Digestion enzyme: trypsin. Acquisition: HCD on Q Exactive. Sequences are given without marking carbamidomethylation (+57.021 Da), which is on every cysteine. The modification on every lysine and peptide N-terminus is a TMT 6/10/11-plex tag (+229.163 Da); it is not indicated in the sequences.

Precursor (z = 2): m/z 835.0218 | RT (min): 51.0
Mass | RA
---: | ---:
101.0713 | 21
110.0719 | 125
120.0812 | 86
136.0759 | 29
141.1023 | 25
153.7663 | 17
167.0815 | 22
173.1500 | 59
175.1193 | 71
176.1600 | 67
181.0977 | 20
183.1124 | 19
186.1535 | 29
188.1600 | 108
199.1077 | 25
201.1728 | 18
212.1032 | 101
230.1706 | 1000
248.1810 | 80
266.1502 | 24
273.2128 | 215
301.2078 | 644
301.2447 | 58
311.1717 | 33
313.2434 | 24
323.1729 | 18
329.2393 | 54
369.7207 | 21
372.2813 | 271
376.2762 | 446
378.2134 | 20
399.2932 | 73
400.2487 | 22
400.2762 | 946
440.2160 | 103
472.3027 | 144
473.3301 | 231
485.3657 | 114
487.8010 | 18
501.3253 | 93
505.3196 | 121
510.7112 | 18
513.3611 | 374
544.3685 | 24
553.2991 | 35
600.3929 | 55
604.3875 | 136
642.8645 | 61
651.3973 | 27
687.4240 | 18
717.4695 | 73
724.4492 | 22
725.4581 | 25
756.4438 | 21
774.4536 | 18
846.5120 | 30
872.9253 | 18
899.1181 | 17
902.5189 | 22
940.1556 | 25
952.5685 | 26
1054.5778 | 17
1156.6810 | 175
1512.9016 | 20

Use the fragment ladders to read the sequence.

The precursor ion at m/z 835.0218 carries charge 2+, so its neutral mass is 1668.029 Da.

From a start of water plus a proton (19.018), the y ions read from the C-terminal end:
y1 376.2762: +357.2584 = K(+229.16)
y2 505.3196: +129.0434 = E
y3 604.3875: +99.0679 = V
y4 717.4695: +113.0820 = L/I
y5 846.5120: +129.0425 = E
y 1156.6810: +310.1690 = residues not identified by this step
What remains between the final y ion and the whole peptide (MH+)? 512.36 = residues not identified by this step

From the N-terminus, the b series, with one proton (1.007) as its origin:
b1 301.2078: +300.2005 = A with the terminal +229.16
b2 400.2762: +99.0684 = V
b3 513.3611: +113.0849 = L/I
b5 724.4492: +211.0881 = possibly N + P (order not shown)
b7 952.5685: +228.1193 = possibly D + L/I, or E + V (order not shown)

b 724.4492 plus y 846.5120 differs from the neutral mass plus two protons by 99.08 = V

The steps fix AVL[211.0881 Da]VELVEK, where a mass stands for residues that they leave open. I and L are not distinguished.

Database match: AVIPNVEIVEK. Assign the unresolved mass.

- PN: calculated 211.096, observed 211.0881
The whole peptide comes to 1668.023 Da, against 1668.029 measured.

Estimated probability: 0.99
Ions assigned:
ion	m/z
PN internal	212.1032
intact tag	230.1706
a1	273.2128
b1	301.2078
PNV internal	311.1717
a2	372.2813
y1	376.2762
b2	400.2762
PNVE internal	440.2160
a3	485.3657
y2	505.3196
b3	513.3611
PNVEI internal	553.2991
y3	604.3875
y4	717.4695
b5	724.4492
y5	846.5120
b7	952.5685
y8	1156.6810